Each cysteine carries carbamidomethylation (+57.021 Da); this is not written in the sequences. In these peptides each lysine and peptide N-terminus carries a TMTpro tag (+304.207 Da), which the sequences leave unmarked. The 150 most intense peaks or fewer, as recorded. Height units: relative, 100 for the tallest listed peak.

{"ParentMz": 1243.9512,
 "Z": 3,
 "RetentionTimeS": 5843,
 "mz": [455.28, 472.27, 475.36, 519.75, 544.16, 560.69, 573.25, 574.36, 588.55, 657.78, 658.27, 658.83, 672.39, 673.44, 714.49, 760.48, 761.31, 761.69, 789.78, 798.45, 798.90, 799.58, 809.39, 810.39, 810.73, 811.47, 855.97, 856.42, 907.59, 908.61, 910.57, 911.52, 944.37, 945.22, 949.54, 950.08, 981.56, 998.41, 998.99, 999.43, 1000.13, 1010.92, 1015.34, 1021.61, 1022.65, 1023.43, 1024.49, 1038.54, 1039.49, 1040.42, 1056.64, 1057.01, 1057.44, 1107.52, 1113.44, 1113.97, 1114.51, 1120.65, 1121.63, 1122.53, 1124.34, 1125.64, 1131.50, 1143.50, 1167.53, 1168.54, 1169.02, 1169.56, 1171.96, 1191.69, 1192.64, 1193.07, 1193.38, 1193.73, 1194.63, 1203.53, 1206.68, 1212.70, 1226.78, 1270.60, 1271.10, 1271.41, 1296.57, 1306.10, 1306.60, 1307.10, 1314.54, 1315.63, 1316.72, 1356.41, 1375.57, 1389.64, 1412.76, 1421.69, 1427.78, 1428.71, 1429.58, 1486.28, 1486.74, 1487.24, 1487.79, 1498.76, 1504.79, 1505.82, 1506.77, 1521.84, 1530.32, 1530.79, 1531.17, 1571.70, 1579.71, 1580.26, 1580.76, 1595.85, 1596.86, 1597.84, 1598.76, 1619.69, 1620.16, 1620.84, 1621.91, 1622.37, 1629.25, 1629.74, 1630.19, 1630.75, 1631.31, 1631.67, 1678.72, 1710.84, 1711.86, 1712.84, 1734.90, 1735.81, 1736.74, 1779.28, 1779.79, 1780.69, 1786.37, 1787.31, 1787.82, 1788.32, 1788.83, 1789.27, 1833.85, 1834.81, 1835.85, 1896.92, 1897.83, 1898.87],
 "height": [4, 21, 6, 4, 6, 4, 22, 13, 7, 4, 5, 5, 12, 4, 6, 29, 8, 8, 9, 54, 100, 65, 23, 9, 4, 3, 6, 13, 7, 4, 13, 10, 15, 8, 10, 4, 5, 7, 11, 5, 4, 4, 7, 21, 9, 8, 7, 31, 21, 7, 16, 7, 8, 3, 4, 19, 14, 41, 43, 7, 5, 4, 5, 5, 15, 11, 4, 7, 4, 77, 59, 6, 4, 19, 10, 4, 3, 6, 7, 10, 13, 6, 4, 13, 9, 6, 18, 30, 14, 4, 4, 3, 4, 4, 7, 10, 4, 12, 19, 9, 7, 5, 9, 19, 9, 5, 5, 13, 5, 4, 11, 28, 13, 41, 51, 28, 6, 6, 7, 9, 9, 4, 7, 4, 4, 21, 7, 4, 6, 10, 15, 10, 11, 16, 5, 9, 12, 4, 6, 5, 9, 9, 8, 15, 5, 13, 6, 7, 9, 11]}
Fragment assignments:
472.27 y4
573.25 y5
672.39 y6
809.39 y7
910.57 y8
981.56 y9
1038.54 y10
1167.53 y11
1314.54 y12
1427.78 y13
1498.76 y14
1595.85 y15
798.90 y15(2+)
1710.84 y16
856.42 y16(2+)
1896.92 y17
998.99 y18(2+)
1306.10 y24(2+)
1571.70 y29(2+)
475.36 b2
588.55 b3
760.48 b5
907.59 b6
1021.61 b7
1120.65 b8
1191.69 b9
1504.79 b12
1734.90 b14
1833.85 b15
1579.71 b27(2+)
455.28 y4-NH3
1486.74 b12-H2O
1620.84 b28-H2O(2+)
673.44 y6 iso1
761.31 b5 iso1
810.39 y7 iso1
908.61 b6 iso1
1022.65 b7 iso1
1039.49 y10 iso1
1168.54 y11 iso1
1192.64 b9 iso1
1596.86 y15 iso1
1897.83 y17 iso1
ID: AVLGDFNVAPTDDDVWDPALFEGATHVTPAER
Confidence: 99%
Modified residues: only the fixed ones
Calculated monoisotopic mass: 3728.8283 Da
Mass error: +0.9 ppm
Bonds covered: 23 of 31
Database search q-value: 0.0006
Peptide ends: one end was not made by the enzyme
Order not fixed by the main ion series: A1-V2, G4-D5, P10-D12, P29-R32

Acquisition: The sample comes from Streptomyces formicae. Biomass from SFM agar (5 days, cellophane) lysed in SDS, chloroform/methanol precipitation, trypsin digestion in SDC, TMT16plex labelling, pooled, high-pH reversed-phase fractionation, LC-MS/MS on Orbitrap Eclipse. Recorded for this sample: material: whole-cell biomass; medium: SFM agar; time: 5 days growth. For digestion, trypsin was used. Instrument: Orbitrap Eclipse (fragmentation by CID). Fragments were measured at unit resolution, so match them within 0.5 m/z.